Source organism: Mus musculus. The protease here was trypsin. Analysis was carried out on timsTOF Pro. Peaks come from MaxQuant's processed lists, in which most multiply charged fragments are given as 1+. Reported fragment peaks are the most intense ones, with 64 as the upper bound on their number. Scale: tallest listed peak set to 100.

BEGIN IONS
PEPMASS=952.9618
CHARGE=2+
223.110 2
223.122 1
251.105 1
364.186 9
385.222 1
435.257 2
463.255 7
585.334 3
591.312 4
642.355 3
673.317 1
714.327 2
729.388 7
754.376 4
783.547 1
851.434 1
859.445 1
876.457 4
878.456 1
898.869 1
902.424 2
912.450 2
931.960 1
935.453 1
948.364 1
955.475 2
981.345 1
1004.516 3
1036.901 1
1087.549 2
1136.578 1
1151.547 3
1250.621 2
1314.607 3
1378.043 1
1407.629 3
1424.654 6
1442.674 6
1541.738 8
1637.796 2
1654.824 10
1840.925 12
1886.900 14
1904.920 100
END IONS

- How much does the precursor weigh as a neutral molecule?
  The neutral mass is 1903.909 Da, from (m/z − 1.00728) × 2.

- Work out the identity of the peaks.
  * 223.110 = a2
* 251.105 = b2
* 364.186 = b3
* 385.222 = y3
* 435.257 = a4
* 463.255 = b4
* 585.334 = y5
* 591.312 = b5
* 642.355 = y6
* 729.388 = y7
* 754.376 = b6
* 876.457 = y8
* 1004.516 = y9
* 1087.549 = y10-CH4SO
* 1151.547 = y10
* 1250.621 = y11-CH4SO
* 1314.607 = y11
* 1407.629 = b12
* 1424.654 = y12-H2O
* 1442.674 = y12
* 1541.738 = y13
* 1637.796 = y14-NH3
* 1654.824 = y14
* 1904.920 = parent

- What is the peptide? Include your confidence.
  #1 SYLVQYM(+15.99)QFSGSLHTK - near certain

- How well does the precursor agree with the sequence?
  The calculated value is m/z 952.9642, and the resulting error is -2.5 ppm.

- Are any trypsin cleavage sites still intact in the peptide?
  No site was missed.

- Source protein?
  Regulator of nonsense transcripts 1 (Upf1, Q9EPU0), residues 807 to 822.

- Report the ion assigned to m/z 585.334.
  The peak at m/z 585.334 comes from y5, that is, the last 5 residues (SLHTK), charge 1+.